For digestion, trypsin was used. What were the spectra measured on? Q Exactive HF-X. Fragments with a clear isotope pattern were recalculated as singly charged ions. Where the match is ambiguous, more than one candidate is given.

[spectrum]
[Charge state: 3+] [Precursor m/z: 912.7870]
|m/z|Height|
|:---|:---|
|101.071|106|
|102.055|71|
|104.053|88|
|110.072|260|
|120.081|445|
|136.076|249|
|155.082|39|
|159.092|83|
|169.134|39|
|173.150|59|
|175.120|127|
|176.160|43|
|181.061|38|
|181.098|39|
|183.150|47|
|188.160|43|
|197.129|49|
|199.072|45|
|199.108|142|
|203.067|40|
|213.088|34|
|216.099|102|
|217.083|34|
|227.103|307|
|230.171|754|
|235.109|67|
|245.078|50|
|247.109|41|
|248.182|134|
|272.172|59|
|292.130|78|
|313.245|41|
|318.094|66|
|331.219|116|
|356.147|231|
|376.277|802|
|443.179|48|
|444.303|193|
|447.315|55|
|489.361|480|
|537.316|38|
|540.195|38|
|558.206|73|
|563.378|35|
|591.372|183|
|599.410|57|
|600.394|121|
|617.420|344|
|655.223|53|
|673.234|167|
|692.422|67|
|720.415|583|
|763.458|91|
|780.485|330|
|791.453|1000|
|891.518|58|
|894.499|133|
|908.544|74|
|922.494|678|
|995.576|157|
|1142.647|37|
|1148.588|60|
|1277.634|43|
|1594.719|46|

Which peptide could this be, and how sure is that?
1) (+229.16)-TLFEAMPEESDDFSQYQLK(+229.16), secure

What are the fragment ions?
101.07: imm(Q)
102.06: imm(E)
104.05: imm(M)
120.08: imm(F)
136.08: imm(Y)
199.07: int ES-H2O
199.11: int PE-CO
203.07: int SD
216.10: int SQ
217.08: int ES
227.10: int PE
230.17: tag ion
235.11: int FS
292.13: int QY
318.09: int SDD
331.22: b1
356.15: int PEE
376.28: y1
443.18: int PEES
444.30: b2
489.36: y2
558.21: int PEESD
563.38: a3
591.37: b3
599.41: y3-H2O
600.39: y3-NH3
617.42: y3
673.23: int PEESDD
692.42: a4
720.42: b4
763.46: y4-NH3
780.49: y4
791.45: b5
891.52: y5-NH3
894.50: a6
908.54: y5
922.49: b6
995.58: y6
1142.65: y7
1148.59: b8
1277.63: b9
1594.72: b12

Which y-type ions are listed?
y1, y2, y3, y4, y5, y6 and y7.